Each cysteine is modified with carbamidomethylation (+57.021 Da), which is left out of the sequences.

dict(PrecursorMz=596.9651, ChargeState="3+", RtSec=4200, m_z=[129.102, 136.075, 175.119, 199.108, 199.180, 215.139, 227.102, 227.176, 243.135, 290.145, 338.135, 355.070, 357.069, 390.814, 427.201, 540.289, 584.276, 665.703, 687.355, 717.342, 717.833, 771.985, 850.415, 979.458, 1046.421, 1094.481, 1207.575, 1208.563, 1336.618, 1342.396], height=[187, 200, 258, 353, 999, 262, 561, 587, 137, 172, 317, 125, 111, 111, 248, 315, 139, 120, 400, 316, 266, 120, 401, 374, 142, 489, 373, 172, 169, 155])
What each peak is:
a2	199.180
b2	227.176
int EP	227.102
y8	1094.481
y6	850.415
y5	687.355
y7	979.458
y9	1207.575
int EP-28	199.108
y11^2	717.342
y4	540.289
int LE-28	215.139
y1	175.119
y3	427.201
Imm-Y	136.075
y2	290.145
y10	1336.618
int LE	243.135
Interpretation: ILEPELDEYFLHDR (high, 99%)
Mods: none; Chemical formula: C82H121N19O26; Explained intensity: 77%; Cleavages seen: 12 of 13; Taxon: Aspergillus brasiliensis; Observed mass: 1787.873 Da

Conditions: In terms of species, the sample is from Aspergillus brasiliensis CBS 101740. Recorded for this sample: strain: CBS 101740; material: conidia; treatment: untreated control; dose: 0 J/cm2. The digestion used trypsin. Run on Q Exactive HF.